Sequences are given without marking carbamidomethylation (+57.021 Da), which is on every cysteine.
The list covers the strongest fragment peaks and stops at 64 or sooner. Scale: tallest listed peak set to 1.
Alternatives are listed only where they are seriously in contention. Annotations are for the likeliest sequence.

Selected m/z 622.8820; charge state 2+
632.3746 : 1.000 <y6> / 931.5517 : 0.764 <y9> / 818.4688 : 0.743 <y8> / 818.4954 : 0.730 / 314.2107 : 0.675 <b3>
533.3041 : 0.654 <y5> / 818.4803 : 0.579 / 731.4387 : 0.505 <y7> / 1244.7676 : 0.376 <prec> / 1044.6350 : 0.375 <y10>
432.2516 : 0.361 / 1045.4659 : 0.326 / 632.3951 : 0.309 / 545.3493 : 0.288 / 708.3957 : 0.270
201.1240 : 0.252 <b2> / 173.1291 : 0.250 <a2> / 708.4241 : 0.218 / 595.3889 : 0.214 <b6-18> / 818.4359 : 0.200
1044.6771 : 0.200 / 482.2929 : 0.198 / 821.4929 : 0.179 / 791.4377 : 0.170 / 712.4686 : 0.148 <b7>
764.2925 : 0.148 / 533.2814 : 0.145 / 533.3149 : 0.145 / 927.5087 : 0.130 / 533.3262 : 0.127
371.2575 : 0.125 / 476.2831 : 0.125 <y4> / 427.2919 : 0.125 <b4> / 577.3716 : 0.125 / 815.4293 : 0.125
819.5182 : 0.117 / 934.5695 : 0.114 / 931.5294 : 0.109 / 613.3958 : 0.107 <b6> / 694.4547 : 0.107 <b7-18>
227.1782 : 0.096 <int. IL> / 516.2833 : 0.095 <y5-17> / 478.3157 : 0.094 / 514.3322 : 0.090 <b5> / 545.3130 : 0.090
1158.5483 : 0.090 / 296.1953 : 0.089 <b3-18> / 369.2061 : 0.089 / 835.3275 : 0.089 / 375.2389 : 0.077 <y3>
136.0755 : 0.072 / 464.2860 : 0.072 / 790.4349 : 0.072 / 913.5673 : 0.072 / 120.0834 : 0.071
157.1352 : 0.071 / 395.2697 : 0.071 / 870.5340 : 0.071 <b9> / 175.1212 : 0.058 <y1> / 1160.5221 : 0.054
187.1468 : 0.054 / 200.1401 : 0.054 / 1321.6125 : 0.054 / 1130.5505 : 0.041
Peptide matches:
* SILLSVVGTSLR (99%)
PTMs: none
Theoretical neutral mass: 1243.7500 Da
Mass error: -0.4 ppm
Backbone bonds with an ion: 9 of 11
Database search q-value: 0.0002
Taxon: Fasciola hepatica
Neutral mass: 1243.749 Da
Order not fixed by the main ion series: S1-I2, S10-L11

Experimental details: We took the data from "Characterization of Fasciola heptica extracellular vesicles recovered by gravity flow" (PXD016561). The sample comes from Fasciola hepatica. Recorded for this sample: material: extracellular vesicles from excretory-secretory products; time: adult stage, 5 h culture; extract: gravity flow dialysis isolation. Digestion of the proteins employed trypsin.